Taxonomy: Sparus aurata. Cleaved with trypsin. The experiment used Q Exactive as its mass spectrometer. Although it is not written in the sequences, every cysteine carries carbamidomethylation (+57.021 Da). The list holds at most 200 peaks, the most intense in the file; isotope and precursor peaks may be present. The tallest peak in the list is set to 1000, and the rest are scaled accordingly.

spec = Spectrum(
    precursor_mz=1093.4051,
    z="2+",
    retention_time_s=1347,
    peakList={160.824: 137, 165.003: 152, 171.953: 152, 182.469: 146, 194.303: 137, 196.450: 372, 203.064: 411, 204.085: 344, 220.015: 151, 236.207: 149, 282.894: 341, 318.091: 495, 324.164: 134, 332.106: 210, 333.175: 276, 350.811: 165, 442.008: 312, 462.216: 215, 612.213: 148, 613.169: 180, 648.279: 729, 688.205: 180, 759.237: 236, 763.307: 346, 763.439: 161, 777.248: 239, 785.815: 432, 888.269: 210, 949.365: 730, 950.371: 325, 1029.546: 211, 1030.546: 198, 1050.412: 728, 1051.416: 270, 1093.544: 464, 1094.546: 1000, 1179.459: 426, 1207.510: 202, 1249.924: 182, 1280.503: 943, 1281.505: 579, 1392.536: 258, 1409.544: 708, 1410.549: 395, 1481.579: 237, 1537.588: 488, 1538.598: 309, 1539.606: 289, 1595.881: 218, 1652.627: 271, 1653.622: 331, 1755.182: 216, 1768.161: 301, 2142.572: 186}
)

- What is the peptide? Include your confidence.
  SDDSEDGAETETGEDGEEGEK, 99%

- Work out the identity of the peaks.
    333.175 y3 +GEK
  462.216 y4 +E
  648.279 y6 +GE
  763.307 y7 +D
  949.365 y9 +GE
  1050.412 y10 +T
  1179.459 y11 +E
  1280.503 y12 +T
  1409.544 y13 +E
  1652.627 y16 +DGA
  203.064 b2 +SD
  318.091 b3 +D
  777.248 b8
  688.205 b7-H2O
  759.237 b8-H2O
  332.106 internal DSE
  950.371 y9 isotope
  1051.416 y10 isotope
  1281.505 y12 isotope
  1410.549 y13 isotope
  1653.622 y16 isotope